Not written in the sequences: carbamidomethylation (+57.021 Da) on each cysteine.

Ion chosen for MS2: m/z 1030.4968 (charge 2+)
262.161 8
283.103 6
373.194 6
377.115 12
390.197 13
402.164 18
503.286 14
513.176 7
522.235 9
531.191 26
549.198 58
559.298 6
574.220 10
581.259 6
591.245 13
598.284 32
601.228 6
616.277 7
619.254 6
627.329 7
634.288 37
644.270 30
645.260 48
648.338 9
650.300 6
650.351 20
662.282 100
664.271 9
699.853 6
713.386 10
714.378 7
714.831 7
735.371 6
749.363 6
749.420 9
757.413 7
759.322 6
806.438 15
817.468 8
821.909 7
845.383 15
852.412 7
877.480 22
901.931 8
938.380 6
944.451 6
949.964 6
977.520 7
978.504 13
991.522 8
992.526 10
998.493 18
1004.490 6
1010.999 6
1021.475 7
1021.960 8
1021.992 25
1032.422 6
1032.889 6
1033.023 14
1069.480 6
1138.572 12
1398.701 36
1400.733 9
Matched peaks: 390.197 is y3, 503.286 is y4, 650.351 is y5, 749.420 is y6, 806.438 is y7, 877.480 is y8, 991.522 is y9, 1138.572 is y10, 1398.701 is y12, 699.853 is y12²⁺, 944.451 is y16²⁺, 402.164 is b4, 549.198 is b5, 662.282 is b6, 759.322 is b7, 1069.480 is b9, 531.191 is b5-H2O, 598.284 is b6-CH4SO, 644.270 is b6-H2O, 645.260 is b6-NH3, 634.288 is a6, 998.493 is prec-CH4SO²⁺, 1021.475 is prec-H2O²⁺, 1021.992 is prec-NH3²⁺, 377.115 is internal-NDM[Oxidation], 522.235 is internal-PYFN, 992.526 is y9 13C
Hits:
  ATNDM[Oxidation]IPYFNAGVFLENK: 0.99
Calculated monoisotopic mass: 2058.9721 Da
Precursor error: +3.4 ppm
Matched intensity: 68%
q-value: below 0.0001
Order not shown by the fragments: A1-T2, N3-D4, E16-K18

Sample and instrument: Biological source: Adineta vaga. Protease used: trypsin. The mass spectrometer used for acquisition was timsTOF Pro.